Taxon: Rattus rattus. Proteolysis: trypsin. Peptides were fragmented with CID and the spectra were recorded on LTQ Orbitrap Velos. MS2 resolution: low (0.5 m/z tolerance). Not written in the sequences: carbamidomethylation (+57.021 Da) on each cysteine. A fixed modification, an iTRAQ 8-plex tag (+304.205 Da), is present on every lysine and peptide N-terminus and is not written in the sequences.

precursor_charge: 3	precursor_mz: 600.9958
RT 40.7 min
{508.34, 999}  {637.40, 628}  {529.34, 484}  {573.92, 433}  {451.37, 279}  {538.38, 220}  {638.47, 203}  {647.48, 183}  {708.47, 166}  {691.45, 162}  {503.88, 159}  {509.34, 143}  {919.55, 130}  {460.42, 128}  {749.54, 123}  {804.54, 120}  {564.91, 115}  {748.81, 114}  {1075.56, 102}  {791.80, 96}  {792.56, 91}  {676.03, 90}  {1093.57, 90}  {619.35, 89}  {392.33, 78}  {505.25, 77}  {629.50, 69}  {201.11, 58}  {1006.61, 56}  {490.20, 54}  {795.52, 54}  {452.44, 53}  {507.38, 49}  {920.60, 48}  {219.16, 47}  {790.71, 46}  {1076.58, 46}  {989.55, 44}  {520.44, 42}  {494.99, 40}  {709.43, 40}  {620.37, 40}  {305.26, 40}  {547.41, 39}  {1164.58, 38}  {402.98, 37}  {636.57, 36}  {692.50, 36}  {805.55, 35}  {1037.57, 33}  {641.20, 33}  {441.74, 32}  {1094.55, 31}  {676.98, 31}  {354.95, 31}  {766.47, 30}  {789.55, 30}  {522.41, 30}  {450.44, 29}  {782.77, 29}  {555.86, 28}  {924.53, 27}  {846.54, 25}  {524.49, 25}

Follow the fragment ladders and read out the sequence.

Precursor m/z 600.9958, charge 3+, neutral mass 1799.966 Da.

y series, read from the C-terminus, starting from water plus a proton (19.018):
y1 451.37: +432.35 = K(+304.21)
y2 508.34: +56.97 = G
y3 637.40: +129.06 = E
y4 708.47: +71.07 = A
y5 795.52: +87.05 = S
Between the last y ion and the whole peptide (MH+): 1005.45 = a stretch of undetermined residues

b ions: N-terminus first, starting mass one proton (1.007):
b1 392.33: +391.32 = S with the terminal +304.21
b2 505.25: +112.92 = L/I
b 691.45: +186.20 = a gap that fits W, or A + D, or E + G, or S + V (order open)
b 804.54: +113.09 = L/I
b 919.55: +115.01 = D
b 1006.61: +87.06 = S
b 1093.57: +86.96 = S
b 1164.58: +71.01 = A
Gap between the last b ion and the whole peptide (MH+, less water): 618.38 = a gap that fits K(+304.21) + W (order open)

Reading, N- to C-terminus: SL{186.20}LDSSAEGK (unresolved stretches are given as masses). I and L are not distinguished.

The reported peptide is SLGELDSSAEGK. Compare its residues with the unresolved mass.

GE weighs 186.064, for the gap of 186.20.
Calculated mass 1799.973 Da; observed 1799.966 Da.

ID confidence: firm
Explained peaks: 392.33: b1 | 441.74: y6²⁺ | 451.37: y1 | 452.44: y1 isotope | 460.42: b6²⁺ | 503.88: b7²⁺ | 505.25: b2 | 508.34: y2 | 509.34: y2 isotope | 538.38: b8-H2O²⁺ | 555.86: y8²⁺ | 573.92: b9-H2O²⁺ | 619.35: y3-H2O | 637.40: y3 | 638.47: y3 isotope | 647.48: b10²⁺ | 676.03: b11²⁺ | 691.45: b4 | 692.50: b4 isotope | 708.47: y4 | 709.43: y4 isotope | 795.52: y5 | 804.54: b5 | 805.55: b5 isotope | 919.55: b6 | 920.60: b6 isotope | 1006.61: b7 | 1075.56: b8-H2O | 1076.58: b8-H2O isotope | 1093.57: b8 | 1094.55: b8 isotope | 1164.58: b9